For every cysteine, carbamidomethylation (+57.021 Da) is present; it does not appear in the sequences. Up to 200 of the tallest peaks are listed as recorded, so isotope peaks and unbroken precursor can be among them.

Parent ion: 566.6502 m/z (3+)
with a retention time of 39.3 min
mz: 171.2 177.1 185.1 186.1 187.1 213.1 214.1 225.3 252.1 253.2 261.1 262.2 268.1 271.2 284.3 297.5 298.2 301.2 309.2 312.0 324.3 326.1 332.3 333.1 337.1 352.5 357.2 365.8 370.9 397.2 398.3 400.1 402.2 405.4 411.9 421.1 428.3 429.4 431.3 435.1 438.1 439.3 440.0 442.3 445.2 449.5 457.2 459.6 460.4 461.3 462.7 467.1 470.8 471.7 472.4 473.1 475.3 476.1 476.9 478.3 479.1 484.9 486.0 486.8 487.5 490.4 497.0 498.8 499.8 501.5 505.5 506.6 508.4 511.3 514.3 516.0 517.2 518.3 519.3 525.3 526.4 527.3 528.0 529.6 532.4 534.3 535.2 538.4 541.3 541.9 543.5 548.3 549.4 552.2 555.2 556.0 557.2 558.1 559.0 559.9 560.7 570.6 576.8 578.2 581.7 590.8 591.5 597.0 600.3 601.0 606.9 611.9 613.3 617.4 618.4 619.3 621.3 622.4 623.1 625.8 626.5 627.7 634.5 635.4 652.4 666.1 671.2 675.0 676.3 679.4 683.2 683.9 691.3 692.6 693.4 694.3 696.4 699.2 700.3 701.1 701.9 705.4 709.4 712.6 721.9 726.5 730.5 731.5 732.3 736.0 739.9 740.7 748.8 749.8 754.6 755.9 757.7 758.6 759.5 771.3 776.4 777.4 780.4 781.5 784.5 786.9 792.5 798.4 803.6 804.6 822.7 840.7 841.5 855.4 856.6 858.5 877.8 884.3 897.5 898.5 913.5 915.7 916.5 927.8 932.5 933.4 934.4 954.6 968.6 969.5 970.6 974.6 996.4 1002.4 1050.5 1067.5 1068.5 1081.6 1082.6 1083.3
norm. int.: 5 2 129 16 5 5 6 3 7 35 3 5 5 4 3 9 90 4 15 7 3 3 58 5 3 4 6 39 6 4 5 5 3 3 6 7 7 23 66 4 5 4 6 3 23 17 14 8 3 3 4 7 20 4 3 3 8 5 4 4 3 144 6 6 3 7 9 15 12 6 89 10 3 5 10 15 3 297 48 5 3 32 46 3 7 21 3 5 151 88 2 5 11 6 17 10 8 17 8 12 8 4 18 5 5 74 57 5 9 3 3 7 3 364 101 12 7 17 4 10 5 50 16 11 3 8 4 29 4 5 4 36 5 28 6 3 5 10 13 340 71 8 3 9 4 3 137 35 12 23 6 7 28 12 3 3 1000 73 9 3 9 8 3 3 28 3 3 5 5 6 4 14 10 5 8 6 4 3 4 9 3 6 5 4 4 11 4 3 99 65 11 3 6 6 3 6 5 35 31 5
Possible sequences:
  AIIFNHSGQIVSVGQK (0.99)
Formula: C76H124N22O22 | Theoretical neutral mass: 1696.9261 Da | Mass error: +1.6 ppm | Explained intensity: 67% | Backbone bonds with an ion: 8 of 15 | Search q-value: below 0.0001 | Residues whose order the peaks leave open: A1-I2, N5-Q9, G14-K16
What each peak is:
* 185.1 = b2
* 298.2 = b3
* 332.3 = y3
* 365.8 = y7²⁺
* 431.3 = y4
* 445.2 = b4
* 484.9 = b9²⁺
* 505.5 = y14³⁺
* 518.3 = y5
* 519.3 = y5 iso1
* 541.3 = b10²⁺ or b5-H2O
* 590.8 = b11²⁺
* 617.4 = y6
* 618.4 = y6 iso1
* 675.0 = b13-H2O²⁺
* 683.9 = b13²⁺
* 701.1 = y13²⁺
* 730.5 = y7
* 731.5 = y7 iso1
* 757.7 = y14²⁺
* 968.6 = b9
* 969.5 = b9 iso1
* 1081.6 = b10

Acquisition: The sample was sourced from Cutibacterium granulosum DSM 20700. Proteolysis: trypsin. Fragmentation was carried out by CID, with Orbitrap Fusion Lumos as the instrument. Low-resolution MS/MS; allow 0.5 m/z on fragment masses.